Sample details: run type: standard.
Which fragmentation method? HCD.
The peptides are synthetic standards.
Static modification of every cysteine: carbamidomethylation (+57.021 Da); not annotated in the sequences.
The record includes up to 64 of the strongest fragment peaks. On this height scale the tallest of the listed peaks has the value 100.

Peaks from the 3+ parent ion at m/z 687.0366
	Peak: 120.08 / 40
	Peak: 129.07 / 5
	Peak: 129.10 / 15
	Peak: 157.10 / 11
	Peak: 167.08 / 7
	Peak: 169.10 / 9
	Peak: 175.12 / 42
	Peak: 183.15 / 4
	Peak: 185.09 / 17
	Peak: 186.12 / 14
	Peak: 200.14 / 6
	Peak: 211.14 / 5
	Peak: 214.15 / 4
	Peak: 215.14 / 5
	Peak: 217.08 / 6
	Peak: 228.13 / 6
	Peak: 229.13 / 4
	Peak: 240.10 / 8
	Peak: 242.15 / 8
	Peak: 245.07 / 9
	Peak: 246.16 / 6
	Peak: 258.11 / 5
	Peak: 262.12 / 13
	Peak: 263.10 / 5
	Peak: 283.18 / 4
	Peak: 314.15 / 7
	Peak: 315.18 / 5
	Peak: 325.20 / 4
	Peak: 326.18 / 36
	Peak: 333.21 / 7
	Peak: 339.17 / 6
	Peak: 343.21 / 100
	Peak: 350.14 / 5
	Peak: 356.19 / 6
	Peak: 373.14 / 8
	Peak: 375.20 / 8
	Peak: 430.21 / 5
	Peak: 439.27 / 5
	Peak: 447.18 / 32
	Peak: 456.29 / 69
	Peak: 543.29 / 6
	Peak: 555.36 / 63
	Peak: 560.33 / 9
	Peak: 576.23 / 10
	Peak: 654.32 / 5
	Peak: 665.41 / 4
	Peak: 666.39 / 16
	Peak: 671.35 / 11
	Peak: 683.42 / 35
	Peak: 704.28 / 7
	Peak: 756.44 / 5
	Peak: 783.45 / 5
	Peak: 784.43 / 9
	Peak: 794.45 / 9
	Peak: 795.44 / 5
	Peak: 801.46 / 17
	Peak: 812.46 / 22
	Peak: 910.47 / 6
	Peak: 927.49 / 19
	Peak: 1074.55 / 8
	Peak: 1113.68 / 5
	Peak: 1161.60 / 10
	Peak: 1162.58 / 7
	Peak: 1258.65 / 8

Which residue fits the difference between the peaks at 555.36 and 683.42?
The match is glutamine (Q): gap 128.06, residue mass 128.06.

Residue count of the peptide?
It has 18 residues.

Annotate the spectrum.
175.12 y1 | 246.16 y2 | 343.21 y3 | 456.29 y4 | 555.36 y5 | 683.42 y6 | 812.46 y7 | 927.49 y8 | 1074.55 y9 | 1161.60 y10 | 1258.65 y11 | 186.12 b2 | 801.46 b7 | 229.13 y2-NH3 | 325.20 y3-H2O | 326.18 y3-NH3 | 439.27 y4-NH3 | 666.39 y6-NH3 | 794.45 y7-H2O | 795.44 y7-NH3 | 910.47 y8-NH3 | 169.10 b2-NH3 | 315.18 b3-H2O | 430.21 b4-NH3 | 543.29 b5-NH3 | 671.35 b6-NH3 | 783.45 b7-H2O | 784.43 b7-NH3 | 157.10 internal-PS-CO | 167.08 internal-PS-H2O | 183.15 internal-LP-CO | 185.09 internal-PS | 200.14 internal-NL-CO | 211.14 internal-LP | 214.15 internal-LQ-CO | 228.13 internal-NL | 240.10 internal-EQ-H2O | 242.15 internal-LQ | 245.07 internal-DE | 258.11 internal-EQ | 262.12 internal-FN | 263.10 internal-FD | 350.14 internal-SFD | 356.19 internal-NLQ | 373.14 internal-DEQ | 375.20 internal-FNL | 447.18 internal-PSFD | 576.23 internal-PSFDE | 704.28 internal-PSFDEQ | 120.08 immonium F

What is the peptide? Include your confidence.
GKFNLQLPSFDEQVIPAR [0.99]

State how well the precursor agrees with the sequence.
By calculation the m/z is 687.0372, which means an error of -0.9 ppm.

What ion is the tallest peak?
m/z 343.21 is labelled y3, which refers to the last 3 residues (PAR), charge 1+.

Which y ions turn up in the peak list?
y1, y2, y3, y4, y5, y6, y7, y8, y9, y10 and y11.